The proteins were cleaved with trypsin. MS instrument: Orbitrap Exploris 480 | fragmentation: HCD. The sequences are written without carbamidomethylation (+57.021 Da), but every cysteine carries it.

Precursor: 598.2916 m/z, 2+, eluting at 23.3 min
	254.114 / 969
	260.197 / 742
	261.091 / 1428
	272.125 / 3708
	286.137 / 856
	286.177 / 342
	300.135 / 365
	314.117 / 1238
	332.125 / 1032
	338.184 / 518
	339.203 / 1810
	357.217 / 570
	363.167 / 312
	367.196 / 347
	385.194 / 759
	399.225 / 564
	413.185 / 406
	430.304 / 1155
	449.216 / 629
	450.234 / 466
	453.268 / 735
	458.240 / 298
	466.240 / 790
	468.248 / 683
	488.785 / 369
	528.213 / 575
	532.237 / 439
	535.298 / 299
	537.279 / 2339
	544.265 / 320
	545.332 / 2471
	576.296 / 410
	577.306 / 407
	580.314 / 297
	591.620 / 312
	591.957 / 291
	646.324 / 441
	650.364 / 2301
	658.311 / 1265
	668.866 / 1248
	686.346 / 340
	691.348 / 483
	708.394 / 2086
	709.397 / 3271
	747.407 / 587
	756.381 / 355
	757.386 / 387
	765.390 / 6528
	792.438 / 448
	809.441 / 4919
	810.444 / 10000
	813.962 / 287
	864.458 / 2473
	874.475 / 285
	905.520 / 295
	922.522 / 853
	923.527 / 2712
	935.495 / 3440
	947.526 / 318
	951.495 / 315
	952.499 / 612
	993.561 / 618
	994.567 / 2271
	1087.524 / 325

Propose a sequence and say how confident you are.
1. EMAVDLAQYR, near certain, 99%

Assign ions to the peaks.
765.390  y6
935.495  y8
864.458  y7
537.279  y4
650.364  y5
261.091  b2
314.117  b3-H2O
332.125  b3
286.137  internal AVD
466.240  y3
468.248  y8^2
449.216  y3-NH3
528.213  b5-H2O
399.225  internal AVDL
338.184  y2
413.185  b4-H2O
363.167  internal AQY

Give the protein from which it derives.
3-oxoacyl-(Acyl-carrier-protein) reductase (MXAN_6909, Q1CX50), residues 169 to 178.

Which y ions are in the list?
y2, y3, y4, y5, y6, y7 and y8.